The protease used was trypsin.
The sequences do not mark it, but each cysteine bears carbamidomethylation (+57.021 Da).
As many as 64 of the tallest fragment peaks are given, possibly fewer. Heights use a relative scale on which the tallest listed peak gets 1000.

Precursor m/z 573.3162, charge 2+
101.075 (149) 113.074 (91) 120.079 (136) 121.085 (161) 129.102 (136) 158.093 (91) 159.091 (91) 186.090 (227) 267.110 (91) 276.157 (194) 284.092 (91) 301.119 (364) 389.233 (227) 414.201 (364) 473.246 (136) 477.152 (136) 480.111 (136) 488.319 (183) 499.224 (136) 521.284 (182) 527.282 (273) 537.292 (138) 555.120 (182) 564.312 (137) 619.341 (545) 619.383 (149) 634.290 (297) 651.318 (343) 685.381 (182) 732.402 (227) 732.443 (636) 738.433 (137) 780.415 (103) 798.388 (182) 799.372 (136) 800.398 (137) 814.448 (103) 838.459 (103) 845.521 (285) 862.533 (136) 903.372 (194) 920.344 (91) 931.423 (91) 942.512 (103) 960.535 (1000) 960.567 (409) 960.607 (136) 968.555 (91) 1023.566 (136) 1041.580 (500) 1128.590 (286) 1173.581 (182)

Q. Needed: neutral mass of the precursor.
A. (m/z − 1.00728) × 2 = 1144.618 Da.

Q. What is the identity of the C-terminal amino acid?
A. K = lysine.

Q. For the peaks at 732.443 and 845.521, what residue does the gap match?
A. Delta = 113.078; match: leucine or isoleucine (L/I) (residue mass 113.084).

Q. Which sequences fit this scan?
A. NADLIMVLEK, probability 99%

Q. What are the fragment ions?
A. 276.157 y2, 389.233 y3, 488.319 y4, 619.341 y5, 732.443 y6, 845.521 y7, 960.535 y8, 186.090 b2, 301.119 b3, 414.201 b4, 527.282 b5, 129.102 y1-H2O, 284.092 b3-NH3, 158.093 a2, 564.312 precursor-H2O++, 473.246 internal DLIM

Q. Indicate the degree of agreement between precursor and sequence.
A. Taking 573.3154 as the calculated m/z, the error equals +1.4 ppm.

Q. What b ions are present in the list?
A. b2, b3, b4 and b5.

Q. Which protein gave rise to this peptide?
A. Multidrug resistance protein 2 (D915_007347, A0A4E0RJS6), residues 559 to 568 (other genes whose proteins hold it: 1).